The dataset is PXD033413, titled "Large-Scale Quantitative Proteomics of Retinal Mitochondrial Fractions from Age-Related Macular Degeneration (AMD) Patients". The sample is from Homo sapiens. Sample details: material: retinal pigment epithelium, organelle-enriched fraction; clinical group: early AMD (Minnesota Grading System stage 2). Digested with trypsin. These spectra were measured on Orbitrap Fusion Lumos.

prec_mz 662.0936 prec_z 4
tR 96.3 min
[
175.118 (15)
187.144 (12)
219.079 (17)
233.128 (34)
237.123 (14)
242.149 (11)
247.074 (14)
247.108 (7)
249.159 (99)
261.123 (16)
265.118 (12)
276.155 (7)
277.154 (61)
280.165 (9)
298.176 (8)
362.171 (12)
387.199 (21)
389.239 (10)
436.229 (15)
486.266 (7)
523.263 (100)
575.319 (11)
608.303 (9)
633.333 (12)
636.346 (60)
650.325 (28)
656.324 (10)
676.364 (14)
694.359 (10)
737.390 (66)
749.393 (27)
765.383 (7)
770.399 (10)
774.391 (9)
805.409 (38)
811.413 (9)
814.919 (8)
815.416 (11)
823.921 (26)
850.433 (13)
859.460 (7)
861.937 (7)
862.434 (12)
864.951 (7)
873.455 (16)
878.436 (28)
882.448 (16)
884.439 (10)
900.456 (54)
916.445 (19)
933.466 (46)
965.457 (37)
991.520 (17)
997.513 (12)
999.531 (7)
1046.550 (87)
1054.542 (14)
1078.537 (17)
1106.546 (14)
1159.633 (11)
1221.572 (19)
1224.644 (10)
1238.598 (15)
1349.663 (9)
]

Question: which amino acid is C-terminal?
Arginine, R.

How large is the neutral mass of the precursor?
Evaluating 4 × (m/z − 1.00728) gives 2644.345 Da.

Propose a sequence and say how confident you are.
VENHGLVELDDKPTVVYTISNFR
Estimated probability: 0.99
Next best: none

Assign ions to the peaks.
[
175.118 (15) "y1"
187.144 (12) "?"
219.079 (17) "?"
233.128 (34) "?"
237.123 (14) "int YT-CO"
242.149 (11) "?"
247.074 (14) "?"
247.108 (7) "int YT-H2O"
249.159 (99) "?"
261.123 (16) "?"
265.118 (12) "int YT"
276.155 (7) "?"
277.154 (61) "?"
280.165 (9) "int PTV-H2O"
298.176 (8) "int PTV"
362.171 (12) "?"
387.199 (21) "?"
389.239 (10) "?"
436.229 (15) "y3"
486.266 (7) "?"
523.263 (100) "y4"
575.319 (11) "?"
608.303 (9) "?"
633.333 (12) "?"
636.346 (60) "y5"
650.325 (28) "b6"
656.324 (10) "?"
676.364 (14) "?"
694.359 (10) "?"
737.390 (66) "y6"
749.393 (27) "b7"
765.383 (7) "b14-H2O++"
770.399 (10) "?"
774.391 (9) "b14++"
805.409 (38) "?"
811.413 (9) "?"
814.919 (8) "b15-H2O++"
815.416 (11) "b15-H2O++ isotope"
823.921 (26) "b15++"
850.433 (13) "?"
859.460 (7) "?"
861.937 (7) "?"
862.434 (12) "?"
864.951 (7) "?"
873.455 (16) "b16++"
878.436 (28) "b8"
882.448 (16) "y7-H2O"
884.439 (10) "?"
900.456 (54) "y7"
916.445 (19) "?"
933.466 (46) "?"
965.457 (37) "?"
991.520 (17) "b9"
997.513 (12) "?"
999.531 (7) "y8"
1046.550 (87) "y18-NH3++"
1054.542 (14) "?"
1078.537 (17) "?"
1106.546 (14) "b10"
1159.633 (11) "?"
1221.572 (19) "b11"
1224.644 (10) "?"
1238.598 (15) "?"
1349.663 (9) "b12"
]
Looks chimeric with: YLLQETWLEK, 2+, precursor 661.85. Ions: y2 276.155, b2 277.154, y3 389.239, y4 575.319, y5 676.364, y6 805.409, y7 933.466, y9 1159.633